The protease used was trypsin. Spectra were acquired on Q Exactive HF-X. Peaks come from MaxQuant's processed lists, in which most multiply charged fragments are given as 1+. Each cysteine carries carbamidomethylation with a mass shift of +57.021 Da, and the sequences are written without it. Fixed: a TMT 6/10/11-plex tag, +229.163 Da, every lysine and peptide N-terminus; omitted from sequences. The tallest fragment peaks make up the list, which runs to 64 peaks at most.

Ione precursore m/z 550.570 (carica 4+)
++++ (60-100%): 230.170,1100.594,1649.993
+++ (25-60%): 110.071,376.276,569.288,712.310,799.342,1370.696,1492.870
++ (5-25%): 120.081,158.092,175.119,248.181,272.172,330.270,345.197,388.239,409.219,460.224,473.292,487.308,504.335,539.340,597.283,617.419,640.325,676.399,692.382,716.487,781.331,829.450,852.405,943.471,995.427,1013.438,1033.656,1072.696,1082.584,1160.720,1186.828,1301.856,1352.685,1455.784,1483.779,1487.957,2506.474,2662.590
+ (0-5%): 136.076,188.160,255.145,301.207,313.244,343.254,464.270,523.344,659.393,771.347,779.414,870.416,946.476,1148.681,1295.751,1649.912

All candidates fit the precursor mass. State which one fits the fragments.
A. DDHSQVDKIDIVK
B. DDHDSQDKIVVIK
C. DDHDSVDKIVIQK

C, DDHDSVDKIVIQK. b and y ions matched in the spectrum: 4 for A, 7 for B and 15 for C.

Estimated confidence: 99%
Peak annotations: 110.071 -> Imm-H; 230.170 -> intact tag; 345.197 -> b1+; 376.276 -> y1+; 460.224 -> b2+; 473.292 -> internal-DK; 487.308 -> y2-NH3+; 504.335 -> y2+; 569.288 -> a3+; 597.283 -> b3+; 617.419 -> y3+; 659.393 -> internal-SVDK; 712.310 -> b4+; 716.487 -> y4+; 771.347 -> a5+; 781.331 -> b5-H2O+; 799.342 -> b5+; 995.427 -> b7-H2O+; 1013.438 -> b7+; 1186.828 -> y6+; 1301.856 -> y7+; 1352.685 -> b8-H2O+; 1370.696 -> b8+; 1455.784 -> a9+; 1483.779 -> b9+; 1487.957 -> y9+